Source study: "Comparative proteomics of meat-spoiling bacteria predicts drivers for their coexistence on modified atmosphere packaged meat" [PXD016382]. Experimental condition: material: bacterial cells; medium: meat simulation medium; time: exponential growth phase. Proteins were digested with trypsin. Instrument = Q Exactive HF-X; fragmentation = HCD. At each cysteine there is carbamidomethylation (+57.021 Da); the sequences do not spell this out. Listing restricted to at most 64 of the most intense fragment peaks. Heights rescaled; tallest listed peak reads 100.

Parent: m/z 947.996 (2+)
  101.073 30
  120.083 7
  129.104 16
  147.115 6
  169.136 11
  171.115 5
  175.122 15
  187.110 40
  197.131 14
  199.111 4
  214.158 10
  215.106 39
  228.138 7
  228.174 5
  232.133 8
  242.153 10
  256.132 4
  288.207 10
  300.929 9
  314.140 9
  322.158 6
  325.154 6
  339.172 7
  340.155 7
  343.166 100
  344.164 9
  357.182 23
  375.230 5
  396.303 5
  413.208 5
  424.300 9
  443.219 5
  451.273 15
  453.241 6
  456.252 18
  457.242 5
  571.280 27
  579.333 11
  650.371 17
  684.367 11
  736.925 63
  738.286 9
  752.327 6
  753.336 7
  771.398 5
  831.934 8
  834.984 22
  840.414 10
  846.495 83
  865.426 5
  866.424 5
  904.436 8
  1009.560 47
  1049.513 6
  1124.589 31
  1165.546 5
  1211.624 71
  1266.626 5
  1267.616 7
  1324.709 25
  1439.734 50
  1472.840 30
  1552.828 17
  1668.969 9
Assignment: DVQIDLSDYPVAQYLR (99%)
Modifications: none | Elemental formula: C85H131N21O28 | Calculated monoisotopic mass: 1893.9472 Da
Peak identities: 101.073: imm. Q; 169.136: int PV-CO; 171.115: int VA; 175.122: y1; 187.110: a2; 197.131: int PV; 214.158: int QI-CO; 215.106: b2; 228.138: int VQ; 242.153: int QI; 288.207: y2; 325.154: b3-H2O; 343.166: b3; 357.182: int QID; 451.273: y3; 456.252: b4; 571.280: b5; 579.333: y4; 650.371: y5; 684.367: b6; 771.398: b7; 831.934: y14-H2O(2+); 846.495: y7; 1009.560: y8; 1124.589: y9; 1211.624: y10; 1324.709: y11; 1439.734: y12; 1552.828: y13